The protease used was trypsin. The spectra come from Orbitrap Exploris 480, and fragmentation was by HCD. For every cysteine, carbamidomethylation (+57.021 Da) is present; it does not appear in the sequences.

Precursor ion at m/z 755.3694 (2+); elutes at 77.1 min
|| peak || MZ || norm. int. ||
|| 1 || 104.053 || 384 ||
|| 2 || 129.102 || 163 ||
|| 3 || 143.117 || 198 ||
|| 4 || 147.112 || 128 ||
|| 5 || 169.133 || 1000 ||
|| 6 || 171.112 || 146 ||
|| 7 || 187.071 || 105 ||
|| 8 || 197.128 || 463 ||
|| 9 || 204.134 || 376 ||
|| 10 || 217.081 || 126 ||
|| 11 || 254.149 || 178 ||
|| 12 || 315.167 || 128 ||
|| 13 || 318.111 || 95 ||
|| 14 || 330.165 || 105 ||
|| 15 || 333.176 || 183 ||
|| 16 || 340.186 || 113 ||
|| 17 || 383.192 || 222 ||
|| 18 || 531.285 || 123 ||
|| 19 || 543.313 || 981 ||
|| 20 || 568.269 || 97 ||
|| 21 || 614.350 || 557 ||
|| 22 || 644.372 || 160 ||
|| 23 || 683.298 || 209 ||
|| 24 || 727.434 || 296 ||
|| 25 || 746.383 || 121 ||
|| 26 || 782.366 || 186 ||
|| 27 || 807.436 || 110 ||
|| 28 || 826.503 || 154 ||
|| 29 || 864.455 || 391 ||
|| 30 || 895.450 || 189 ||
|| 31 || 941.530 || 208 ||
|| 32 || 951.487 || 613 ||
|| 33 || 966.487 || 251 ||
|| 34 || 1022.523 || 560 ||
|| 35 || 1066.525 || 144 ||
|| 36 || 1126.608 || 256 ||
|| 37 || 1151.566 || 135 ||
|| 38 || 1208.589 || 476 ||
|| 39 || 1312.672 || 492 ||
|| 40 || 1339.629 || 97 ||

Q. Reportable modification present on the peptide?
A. No, nothing to report.

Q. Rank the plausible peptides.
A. GLMGEASGYLEQVR [high, 99%]

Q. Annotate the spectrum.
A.
951.487 → y_8
1022.523 → y_9
1208.589 → y_11
864.455 → y_7
104.053 → imm. M
143.117 → a_2
644.372 → y_5
171.112 → b_2
1151.566 → y_10
531.285 → y_4
807.436 → y_6
1339.629 → y_12
318.111 → internal MGE

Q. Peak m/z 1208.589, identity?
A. That's y_11 at m/z 1208.589, in other words the last 11 residues (GEASGYLEQVR), charge 1+.

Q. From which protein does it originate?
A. SusD family protein (BILFYP9_04211, A0A6N2X560, Bacteroides intestinalis), residues 405 to 418 (other genes whose proteins hold it: 6).

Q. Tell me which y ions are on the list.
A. y4, y5, y6, y7, y8, y9, y10, y11 and y12.

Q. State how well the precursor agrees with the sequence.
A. -3.4 ppm, based on a calculated m/z of 755.3719.